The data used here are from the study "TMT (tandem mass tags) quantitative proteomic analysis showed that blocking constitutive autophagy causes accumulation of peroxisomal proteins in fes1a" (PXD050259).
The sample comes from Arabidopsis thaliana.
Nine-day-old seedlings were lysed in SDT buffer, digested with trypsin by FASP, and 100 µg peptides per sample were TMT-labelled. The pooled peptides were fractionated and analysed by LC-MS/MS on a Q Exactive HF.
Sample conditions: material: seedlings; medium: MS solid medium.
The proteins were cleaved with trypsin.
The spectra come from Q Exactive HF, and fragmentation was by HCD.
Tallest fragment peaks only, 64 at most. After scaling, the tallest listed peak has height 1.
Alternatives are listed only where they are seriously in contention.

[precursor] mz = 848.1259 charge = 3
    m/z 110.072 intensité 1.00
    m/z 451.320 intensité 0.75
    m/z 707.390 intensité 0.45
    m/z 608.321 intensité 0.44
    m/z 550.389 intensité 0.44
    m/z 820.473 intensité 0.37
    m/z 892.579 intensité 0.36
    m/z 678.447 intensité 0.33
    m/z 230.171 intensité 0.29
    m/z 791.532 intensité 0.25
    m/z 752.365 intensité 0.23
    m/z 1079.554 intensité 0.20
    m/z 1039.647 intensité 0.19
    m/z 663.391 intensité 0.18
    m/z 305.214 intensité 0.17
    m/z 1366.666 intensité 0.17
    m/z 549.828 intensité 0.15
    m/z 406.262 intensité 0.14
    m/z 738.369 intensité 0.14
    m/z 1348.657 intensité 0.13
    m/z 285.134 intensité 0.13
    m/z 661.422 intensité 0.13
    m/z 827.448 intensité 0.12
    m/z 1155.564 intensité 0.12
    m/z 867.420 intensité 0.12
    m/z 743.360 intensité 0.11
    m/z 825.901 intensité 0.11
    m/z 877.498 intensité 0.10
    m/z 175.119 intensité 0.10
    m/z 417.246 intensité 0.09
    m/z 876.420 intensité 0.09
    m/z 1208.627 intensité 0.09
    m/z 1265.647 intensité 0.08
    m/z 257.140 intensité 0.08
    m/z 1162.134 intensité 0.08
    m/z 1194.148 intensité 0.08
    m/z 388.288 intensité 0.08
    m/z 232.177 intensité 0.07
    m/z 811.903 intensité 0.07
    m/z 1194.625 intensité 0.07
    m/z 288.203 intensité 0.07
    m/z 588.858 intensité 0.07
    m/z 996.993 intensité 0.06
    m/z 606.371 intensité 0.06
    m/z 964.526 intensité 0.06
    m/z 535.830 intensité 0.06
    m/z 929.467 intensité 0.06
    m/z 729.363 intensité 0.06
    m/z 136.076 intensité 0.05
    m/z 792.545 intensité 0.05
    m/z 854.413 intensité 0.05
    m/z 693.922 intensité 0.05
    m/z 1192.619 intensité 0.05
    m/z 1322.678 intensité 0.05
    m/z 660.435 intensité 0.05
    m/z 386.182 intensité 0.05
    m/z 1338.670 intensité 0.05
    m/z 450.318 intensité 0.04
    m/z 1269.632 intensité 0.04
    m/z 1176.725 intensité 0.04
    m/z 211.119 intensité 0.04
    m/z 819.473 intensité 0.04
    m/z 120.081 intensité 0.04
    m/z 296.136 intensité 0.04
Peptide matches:
  (tmtpro)-TSDVIGSDEGTHFTLQVK(tmtpro): confident, 99%
Modifications: a TMTpro tag on the N-terminus and a TMTpro tag on K18
Chemical formula: C99[13C]14H182N24[15N]4O37
Explained intensity: 72%
Backbone bonds with an ion: 14 of 17
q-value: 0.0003
Observed mass: 2541.356 Da
Order not fixed by the main ion series: S2-D3, E9-T11
Peak assignments:
    m/z 110.072 intensité 1.00 [imm H]
    m/z 451.320 intensité 0.75 [y1]
    m/z 707.390 intensité 0.45 [b4]
    m/z 608.321 intensité 0.44 [b3]
    m/z 550.389 intensité 0.44 [y2]
    m/z 820.473 intensité 0.37 [b5]
    m/z 892.579 intensité 0.36 [y5]
    m/z 678.447 intensité 0.33 [y3]
    m/z 230.171 intensité 0.29 [?]
    m/z 791.532 intensité 0.25 [y4]
    m/z 752.365 intensité 0.23 [b12++]
    m/z 1079.554 intensité 0.20 [b8]
    m/z 1039.647 intensité 0.19 [y6]
    m/z 663.391 intensité 0.18 [?]
    m/z 305.214 intensité 0.17 [intact tag]
    m/z 1366.666 intensité 0.17 [b11]
    m/z 549.828 intensité 0.15 [?]
    m/z 406.262 intensité 0.14 [b1]
    m/z 738.369 intensité 0.14 [?]
    m/z 1348.657 intensité 0.13 [b11-H2O]
    m/z 285.134 intensité 0.13 [HF internal]
    m/z 661.422 intensité 0.13 [y3-NH3]
    m/z 827.448 intensité 0.12 [?]
    m/z 1155.564 intensité 0.12 [?]
    m/z 867.420 intensité 0.12 [b14-H2O++]
    m/z 743.360 intensité 0.11 [b12-H2O++]
    m/z 825.901 intensité 0.11 [b13++]
    m/z 877.498 intensité 0.10 [b6]
    m/z 175.119 intensité 0.10 [?]
    m/z 417.246 intensité 0.09 [?]
    m/z 876.420 intensité 0.09 [b14++]
    m/z 1208.627 intensité 0.09 [?]
    m/z 1265.647 intensité 0.08 [?]
    m/z 257.140 intensité 0.08 [HF-CO internal]
    m/z 1162.134 intensité 0.08 [?]
    m/z 1194.148 intensité 0.08 [?]
    m/z 388.288 intensité 0.08 [?]
    m/z 232.177 intensité 0.07 [?]
    m/z 811.903 intensité 0.07 [?]
    m/z 1194.625 intensité 0.07 [?]
    m/z 288.203 intensité 0.07 [?]
    m/z 588.858 intensité 0.07 [y7++]
    m/z 996.993 intensité 0.06 [b16++]
    m/z 606.371 intensité 0.06 [?]
    m/z 964.526 intensité 0.06 [b7]
    m/z 535.830 intensité 0.06 [?]
    m/z 929.467 intensité 0.06 [?]
    m/z 729.363 intensité 0.06 [?]
    m/z 136.076 intensité 0.05 [?]
    m/z 792.545 intensité 0.05 [?]
    m/z 854.413 intensité 0.05 [?]
    m/z 693.922 intensité 0.05 [?]
    m/z 1192.619 intensité 0.05 [?]
    m/z 1322.678 intensité 0.05 [?]
    m/z 660.435 intensité 0.05 [y3-H2O]
    m/z 386.182 intensité 0.05 [THF internal]
    m/z 1338.670 intensité 0.05 [a11]
    m/z 450.318 intensité 0.04 [?]
    m/z 1269.632 intensité 0.04 [?]
    m/z 1176.725 intensité 0.04 [?]
    m/z 211.119 intensité 0.04 [?]
    m/z 819.473 intensité 0.04 [?]
    m/z 120.081 intensité 0.04 [imm F]
    m/z 296.136 intensité 0.04 [GTH internal]